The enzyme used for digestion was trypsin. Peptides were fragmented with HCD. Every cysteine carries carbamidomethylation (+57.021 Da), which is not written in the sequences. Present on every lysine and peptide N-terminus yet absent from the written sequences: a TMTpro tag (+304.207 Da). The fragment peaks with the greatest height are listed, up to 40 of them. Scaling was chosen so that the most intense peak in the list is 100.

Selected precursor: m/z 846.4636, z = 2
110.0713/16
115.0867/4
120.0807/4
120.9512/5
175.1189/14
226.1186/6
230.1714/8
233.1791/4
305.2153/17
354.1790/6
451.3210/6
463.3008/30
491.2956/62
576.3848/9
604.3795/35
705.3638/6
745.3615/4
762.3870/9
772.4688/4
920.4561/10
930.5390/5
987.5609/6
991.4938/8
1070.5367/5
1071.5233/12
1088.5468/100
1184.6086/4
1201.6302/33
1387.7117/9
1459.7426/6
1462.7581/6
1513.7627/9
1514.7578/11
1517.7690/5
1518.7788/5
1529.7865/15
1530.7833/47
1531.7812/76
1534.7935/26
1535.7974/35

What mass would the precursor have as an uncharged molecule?
1690.913 Da = 2 × (m/z − 1.00728).

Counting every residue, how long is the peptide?
The peptide is 13 residues long.

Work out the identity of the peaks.
175.1189 (y1 +R), 705.3638 (y6), 762.3870 (y7 +G), 920.4561 (y9 +GT), 991.4938 (y10 +A), 1088.5468 (y11 +P), 1201.6302 (y12 +L), 491.2956 (b1 +W), 604.3795 (b2 +L), 772.4688 (b4 +PA), 930.5390 (b6 +GT), 987.5609 (b7 +G), 745.3615 (y7-NH3), 1070.5367 (y11-H2O), 1071.5233 (y11-NH3), 1184.6086 (y12-NH3), 463.3008 (a1), 576.3848 (a2), 226.1186 (int PQ), 354.1790 (int GPQA), 120.0807 (Imm-F), 305.2153 (cleaved tag)

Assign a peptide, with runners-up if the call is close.
WLPAGTGPQAFSR (prob. 99%)

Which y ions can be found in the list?
y1, y6, y7, y9, y10, y11 and y12.